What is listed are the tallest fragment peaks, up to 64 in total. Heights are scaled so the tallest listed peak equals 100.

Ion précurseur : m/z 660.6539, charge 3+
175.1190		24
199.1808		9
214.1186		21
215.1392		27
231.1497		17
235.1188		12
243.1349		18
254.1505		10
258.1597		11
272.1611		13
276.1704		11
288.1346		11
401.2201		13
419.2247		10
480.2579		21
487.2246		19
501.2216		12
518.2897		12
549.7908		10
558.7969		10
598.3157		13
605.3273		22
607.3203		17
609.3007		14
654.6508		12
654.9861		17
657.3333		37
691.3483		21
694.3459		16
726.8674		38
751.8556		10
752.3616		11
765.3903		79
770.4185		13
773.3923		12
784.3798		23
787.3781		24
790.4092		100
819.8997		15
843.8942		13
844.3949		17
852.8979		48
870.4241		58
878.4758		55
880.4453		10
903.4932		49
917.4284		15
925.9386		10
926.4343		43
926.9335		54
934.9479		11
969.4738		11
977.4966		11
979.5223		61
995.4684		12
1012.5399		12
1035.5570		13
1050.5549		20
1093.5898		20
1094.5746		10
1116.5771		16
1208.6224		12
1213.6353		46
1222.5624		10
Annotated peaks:
y1	175.1190
int TI	215.1392
int PH	235.1188
int TIG-18	254.1505
b2-18	258.1597
int TIG	272.1611
b2	276.1704
b5-18^2	288.1346
y4	480.2579
b8^2	501.2216
y10-18^2	549.7908
y10^2	558.7969
y11-18^2	598.3157
y11^2	607.3203
y5	609.3007
prec-18^3	654.6508
prec-17^3	654.9861
y6-17	691.3483
y12^2	694.3459
y13^2	751.8556
y13^2+i	752.3616
y7	765.3903
y14^2	787.3781
b15-18^2	843.8942
b15-17^2	844.3949
b15^2	852.8979
y8	878.4758
y16-18^2	917.4284
y16^2	926.4343
y16^2+i	926.9335
y9	979.5223
y10	1116.5771
y11	1213.6353
Top candidate: KFMADC[+71.0371]PHTIGVEFGTR
Estimated confidence: probable, 90%
Lower-ranked matches: none found
Mods: propionamide on C6 | Molecular formula: C87H134N24O25S2 | Calculated monoisotopic mass: 1978.9393 Da | Bonds covered: 14 of 16 | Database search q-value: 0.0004 | From protein: Ras-related protein Rab-14 (RAB14, P61106) | Neutral mass: 1978.940 Da

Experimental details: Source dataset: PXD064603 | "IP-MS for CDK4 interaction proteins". The sample was prepared from Homo sapiens. Conditions of this sample: strain: HEK-293T; material: cells; genotype: Flag empty vector; treatment: anti-Flag immunoprecipitation; time: 48 h after transfection; extract: Flag M2-agarose pull-down, SDS-PAGE. For digestion, trypsin was used. Instrument: Orbitrap Fusion Lumos, HCD.